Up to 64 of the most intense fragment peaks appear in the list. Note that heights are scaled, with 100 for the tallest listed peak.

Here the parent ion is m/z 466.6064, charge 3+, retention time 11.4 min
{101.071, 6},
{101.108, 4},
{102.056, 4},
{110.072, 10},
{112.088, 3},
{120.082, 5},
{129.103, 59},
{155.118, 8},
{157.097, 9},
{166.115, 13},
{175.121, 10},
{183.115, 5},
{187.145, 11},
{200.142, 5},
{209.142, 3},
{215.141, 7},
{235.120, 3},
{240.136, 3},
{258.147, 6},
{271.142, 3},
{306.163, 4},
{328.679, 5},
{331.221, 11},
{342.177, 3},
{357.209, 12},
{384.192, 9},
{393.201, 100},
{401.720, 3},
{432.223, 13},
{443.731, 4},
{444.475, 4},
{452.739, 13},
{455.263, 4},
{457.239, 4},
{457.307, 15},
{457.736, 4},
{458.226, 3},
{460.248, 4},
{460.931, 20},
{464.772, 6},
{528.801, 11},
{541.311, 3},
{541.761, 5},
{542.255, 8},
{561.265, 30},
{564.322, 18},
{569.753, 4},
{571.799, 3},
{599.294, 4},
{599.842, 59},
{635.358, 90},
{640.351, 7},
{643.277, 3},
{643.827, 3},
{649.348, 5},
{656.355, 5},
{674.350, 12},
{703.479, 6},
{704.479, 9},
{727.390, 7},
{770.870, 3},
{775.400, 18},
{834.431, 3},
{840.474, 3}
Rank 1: KAAAQALAGLGDRR
ID confidence: very strong, 99%
Elemental formula: C58H104N22O18; Calculated monoisotopic mass: 1396.7899 Da; Mass error: +5.3 ppm; Explained intensity: 39%; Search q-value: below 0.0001; From protein: HEAT repeat protein (DEACI_2826, A0A8S0Y3U3); Protein positions: 415-428; Organism: Acididesulfobacillus acetoxydans; Observed mass: 1396.797 Da
Fragment matches:
175.121	y1
331.221	y2
166.115	y2 2+
464.772	y9 2+
528.801	y10 2+
564.322	y11 2+
599.842	y12 2+
635.358	y13 2+
200.142	b2
541.311	b6
656.355	y6-NH3
328.679	y6-NH3 2+
727.390	y7-NH3
840.474	y8-NH3
183.115	b2-NH3
101.108	a1
460.931	prec-NH3 3+
271.142	internal AAQ
342.177	internal AAAQ
101.071	imm Q
112.088	imm R-NH3

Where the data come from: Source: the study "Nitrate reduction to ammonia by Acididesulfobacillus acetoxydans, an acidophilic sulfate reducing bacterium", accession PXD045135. Sample: Acididesulfobacillus acetoxydans. Conditions of this sample: strain: DSM 29876; material: cells; medium: anoxic basal medium with glycerol and yeast extract; time: mid-exponential phase; treatment: sulfate as electron acceptor (20 mM sulfate). Digestion: trypsin. MS instrument: Orbitrap Exploris 480 | fragmentation: HCD.